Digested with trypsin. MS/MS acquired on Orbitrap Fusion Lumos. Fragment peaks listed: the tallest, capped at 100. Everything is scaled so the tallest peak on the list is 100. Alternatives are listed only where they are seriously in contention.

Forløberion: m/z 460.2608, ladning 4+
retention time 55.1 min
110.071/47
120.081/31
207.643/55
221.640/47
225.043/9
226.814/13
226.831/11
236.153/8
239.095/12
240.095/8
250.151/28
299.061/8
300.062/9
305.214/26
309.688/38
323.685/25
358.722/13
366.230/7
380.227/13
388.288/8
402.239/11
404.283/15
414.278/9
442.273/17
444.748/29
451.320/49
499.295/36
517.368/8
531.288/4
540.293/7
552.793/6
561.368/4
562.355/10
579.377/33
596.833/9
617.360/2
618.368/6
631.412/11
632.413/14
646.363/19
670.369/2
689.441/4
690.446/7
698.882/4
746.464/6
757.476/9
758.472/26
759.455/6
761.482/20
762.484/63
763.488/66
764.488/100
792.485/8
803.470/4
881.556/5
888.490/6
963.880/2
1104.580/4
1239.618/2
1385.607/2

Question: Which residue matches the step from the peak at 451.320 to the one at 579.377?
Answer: The peaks are 128.057 apart, matching glutamine (Q) with residue mass 128.059.

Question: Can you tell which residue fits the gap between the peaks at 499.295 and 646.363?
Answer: gap=147.068; residue=phenylalanine (F); residue mass=147.068

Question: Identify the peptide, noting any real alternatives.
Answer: [TMTpro]-HGFLEFSHQK[TMTpro], probability 0.99

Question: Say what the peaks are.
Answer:
110.071 → imm H
120.081 → imm F
221.640 → b1^2
250.151 → b2^2
305.214 → tag ion
323.685 → b3^2
358.722 → y3^2
380.227 → b4^2
402.239 → y4^2
414.278 → a1
442.273 → b1
444.748 → b5^2
451.320 → y1
499.295 → b2
531.288 → y6-H2O^2
540.293 → y6^2
552.793 → b7-H2O^2
561.368 → y2-H2O
562.355 → y2-NH3
579.377 → y2
596.833 → y7^2
618.368 → a3
646.363 → b3
670.369 → y8^2
698.882 → y9^2
803.470 → y4
888.490 → b5
1104.580 → b7-H2O

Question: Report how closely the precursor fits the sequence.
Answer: Against the calculated m/z of 460.2606, the error is +0.5 ppm.

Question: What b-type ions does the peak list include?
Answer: b1, b2, b3, b4 and b5.

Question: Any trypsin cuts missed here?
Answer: Count: 0.

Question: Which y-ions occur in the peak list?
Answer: y1, y2, y3, y4, y6, y7, y8 and y9.